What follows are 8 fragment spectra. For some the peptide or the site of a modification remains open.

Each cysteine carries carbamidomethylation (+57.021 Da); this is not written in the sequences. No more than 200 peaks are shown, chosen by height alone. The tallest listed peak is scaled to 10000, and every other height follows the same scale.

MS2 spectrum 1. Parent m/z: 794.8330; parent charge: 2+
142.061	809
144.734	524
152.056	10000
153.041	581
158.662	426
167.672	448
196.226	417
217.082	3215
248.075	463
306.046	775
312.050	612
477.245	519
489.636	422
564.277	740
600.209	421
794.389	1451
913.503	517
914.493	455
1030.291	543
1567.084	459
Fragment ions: nothing assigned
Match: unassigned

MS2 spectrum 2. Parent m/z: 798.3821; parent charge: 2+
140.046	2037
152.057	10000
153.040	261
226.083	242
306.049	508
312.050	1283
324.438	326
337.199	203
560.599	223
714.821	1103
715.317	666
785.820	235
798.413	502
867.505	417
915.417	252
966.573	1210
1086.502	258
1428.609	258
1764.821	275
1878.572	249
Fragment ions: nothing assigned
Match: no peptide assigned

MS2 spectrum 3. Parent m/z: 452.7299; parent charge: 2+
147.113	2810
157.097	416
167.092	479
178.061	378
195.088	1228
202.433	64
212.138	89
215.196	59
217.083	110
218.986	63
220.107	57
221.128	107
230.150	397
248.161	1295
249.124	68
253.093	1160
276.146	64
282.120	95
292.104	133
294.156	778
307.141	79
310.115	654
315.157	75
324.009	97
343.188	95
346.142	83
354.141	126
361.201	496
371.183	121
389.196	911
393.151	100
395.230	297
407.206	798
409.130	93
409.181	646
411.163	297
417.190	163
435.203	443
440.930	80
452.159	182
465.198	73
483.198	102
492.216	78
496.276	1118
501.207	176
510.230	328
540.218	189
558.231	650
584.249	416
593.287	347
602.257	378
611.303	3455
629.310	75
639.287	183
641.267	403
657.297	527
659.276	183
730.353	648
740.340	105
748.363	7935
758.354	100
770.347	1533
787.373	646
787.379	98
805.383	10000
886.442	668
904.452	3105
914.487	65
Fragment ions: y1+ at 147.113; y2-H2O+ at 230.150; y2+ at 248.161; b2+ at 253.093; a3+ at 354.141; y3+ at 395.230; b4-H2O+ at 492.216; b4+ at 510.230; b5-H2O+ at 639.287; b5+ at 657.297; a6+ at 730.353; b6-H2O+ at 740.340; b6+ at 758.354; prec+ at 904.452
Match: DHEKFTK
Assignment confidence: 40%
Runners-up: none found

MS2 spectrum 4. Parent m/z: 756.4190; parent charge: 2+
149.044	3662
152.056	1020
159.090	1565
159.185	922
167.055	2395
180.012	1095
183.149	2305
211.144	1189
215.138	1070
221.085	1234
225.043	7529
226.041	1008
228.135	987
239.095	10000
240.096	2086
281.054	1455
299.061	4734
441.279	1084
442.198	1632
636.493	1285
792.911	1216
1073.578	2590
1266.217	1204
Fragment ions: nothing assigned
Match: no reliable match

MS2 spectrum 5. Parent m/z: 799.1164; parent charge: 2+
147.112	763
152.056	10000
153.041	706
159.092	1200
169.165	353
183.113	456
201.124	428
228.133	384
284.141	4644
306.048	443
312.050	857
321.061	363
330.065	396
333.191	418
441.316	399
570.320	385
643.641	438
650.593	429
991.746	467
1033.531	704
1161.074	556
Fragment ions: nothing assigned
Match: not identified

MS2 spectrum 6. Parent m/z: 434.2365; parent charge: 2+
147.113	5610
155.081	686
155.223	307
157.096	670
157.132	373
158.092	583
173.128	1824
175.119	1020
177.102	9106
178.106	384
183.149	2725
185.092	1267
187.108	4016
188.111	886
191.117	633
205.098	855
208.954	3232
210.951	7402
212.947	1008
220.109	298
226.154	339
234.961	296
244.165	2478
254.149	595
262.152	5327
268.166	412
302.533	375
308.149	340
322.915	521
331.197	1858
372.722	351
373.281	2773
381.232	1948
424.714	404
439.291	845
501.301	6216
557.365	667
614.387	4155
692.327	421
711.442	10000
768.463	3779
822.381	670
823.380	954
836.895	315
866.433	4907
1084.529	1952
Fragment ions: nothing assigned
Match: none found

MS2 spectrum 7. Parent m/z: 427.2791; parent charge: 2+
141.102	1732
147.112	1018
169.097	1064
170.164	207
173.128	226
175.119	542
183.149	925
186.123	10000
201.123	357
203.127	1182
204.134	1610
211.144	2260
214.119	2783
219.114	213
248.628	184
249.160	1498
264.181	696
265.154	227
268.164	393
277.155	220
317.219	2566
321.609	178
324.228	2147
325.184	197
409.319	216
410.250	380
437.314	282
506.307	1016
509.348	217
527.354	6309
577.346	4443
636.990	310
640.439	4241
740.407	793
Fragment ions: y1+ at 147.112; LP-CO internal at 183.149; a2+ at 186.123; y2+ at 204.134; LP internal at 211.144; b2+ at 214.119; y5++ at 264.181; y3+ at 317.219; LPL internal at 324.228; LPLI internal at 437.314; y5+ at 527.354; y6+ at 640.439
Match: NVLPLIGK
Assignment confidence: 85%
Runners-up: none found
Bond coverage: 5 of 7

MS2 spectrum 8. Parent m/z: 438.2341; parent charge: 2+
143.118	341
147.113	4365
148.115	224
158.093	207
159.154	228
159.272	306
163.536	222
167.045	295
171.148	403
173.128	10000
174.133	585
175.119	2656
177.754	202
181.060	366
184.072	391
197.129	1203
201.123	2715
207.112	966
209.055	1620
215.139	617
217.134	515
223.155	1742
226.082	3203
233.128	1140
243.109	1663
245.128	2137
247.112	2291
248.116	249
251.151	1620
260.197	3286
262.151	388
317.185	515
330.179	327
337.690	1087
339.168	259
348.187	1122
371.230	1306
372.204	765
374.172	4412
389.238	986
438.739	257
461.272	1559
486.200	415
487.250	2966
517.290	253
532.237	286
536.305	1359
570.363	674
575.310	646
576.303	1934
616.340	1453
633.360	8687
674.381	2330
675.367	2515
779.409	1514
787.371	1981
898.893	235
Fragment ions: y1+ at 147.113; y1+ M+1 at 148.115; b2-NH3+ at 226.082; b2+ at 243.109; y2+ at 260.197; y5++ at 317.185; y3-H2O+ at 371.230; y6-H2O++ at 372.204; PFE internal at 374.172; y3+ at 389.238; y4+ at 536.305; y5-NH3+ at 616.340; y5+ at 633.360
Match: NQPFELK
Assignment confidence: 90%
Runners-up: none found
Bond coverage: 5 of 6

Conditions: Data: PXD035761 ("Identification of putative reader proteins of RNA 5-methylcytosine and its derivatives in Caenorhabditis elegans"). Sample organism: Caenorhabditis elegans. Protein digestion was performed with trypsin. MS/MS acquired on Q Exactive. Where isotope peaks gave a fragment's charge, it was converted to its singly charged m/z.